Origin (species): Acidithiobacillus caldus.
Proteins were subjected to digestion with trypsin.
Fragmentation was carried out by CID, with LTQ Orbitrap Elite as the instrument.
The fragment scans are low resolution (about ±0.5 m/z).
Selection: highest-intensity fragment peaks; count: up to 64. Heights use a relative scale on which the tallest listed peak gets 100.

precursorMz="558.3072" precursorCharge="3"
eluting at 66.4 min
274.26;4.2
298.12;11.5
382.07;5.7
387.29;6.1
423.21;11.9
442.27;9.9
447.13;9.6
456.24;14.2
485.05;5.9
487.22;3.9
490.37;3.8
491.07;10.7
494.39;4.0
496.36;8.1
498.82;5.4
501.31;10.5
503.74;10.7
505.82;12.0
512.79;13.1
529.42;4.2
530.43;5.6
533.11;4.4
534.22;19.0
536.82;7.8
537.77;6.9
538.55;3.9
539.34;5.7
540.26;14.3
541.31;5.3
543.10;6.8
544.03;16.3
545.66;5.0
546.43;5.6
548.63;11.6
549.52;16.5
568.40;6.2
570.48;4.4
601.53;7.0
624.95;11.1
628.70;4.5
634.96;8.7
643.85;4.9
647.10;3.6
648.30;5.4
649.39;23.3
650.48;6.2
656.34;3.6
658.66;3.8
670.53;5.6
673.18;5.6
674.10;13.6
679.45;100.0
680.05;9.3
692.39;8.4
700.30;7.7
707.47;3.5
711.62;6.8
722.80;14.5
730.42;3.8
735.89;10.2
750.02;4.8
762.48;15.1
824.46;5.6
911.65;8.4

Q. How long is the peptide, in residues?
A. A total of 14 residues.

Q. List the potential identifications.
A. DSIPRQDVLDFLVR [0.99]

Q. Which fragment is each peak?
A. 274.26 = y2 | 298.12 = b3-H2O | 387.29 = y3 | 456.24 = b8(2+) | 503.74 = b9-H2O(2+) | 512.79 = b9(2+) | 534.22 = y4 | 544.03 = y9-H2O(2+) | 570.48 = b10(2+) | 634.96 = b11-H2O(2+) | 643.85 = b11(2+) | 649.39 = y5 | 650.48 = y5 M+1 | 679.45 = y11(2+) | 735.89 = y12(2+) | 750.02 = b13(2+) | 762.48 = y6 | 911.65 = b8

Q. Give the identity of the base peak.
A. mz=679.45; ion=y11(2+); description=the last 11 residues (PRQDVLDFLVR), charge 2+

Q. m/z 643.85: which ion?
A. The m/z 643.85 peak is b11(2+), meaning the first 11 residues (DSIPRQDVLDF), charge 2+.

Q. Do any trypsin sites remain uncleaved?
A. Yes, 1: after R5.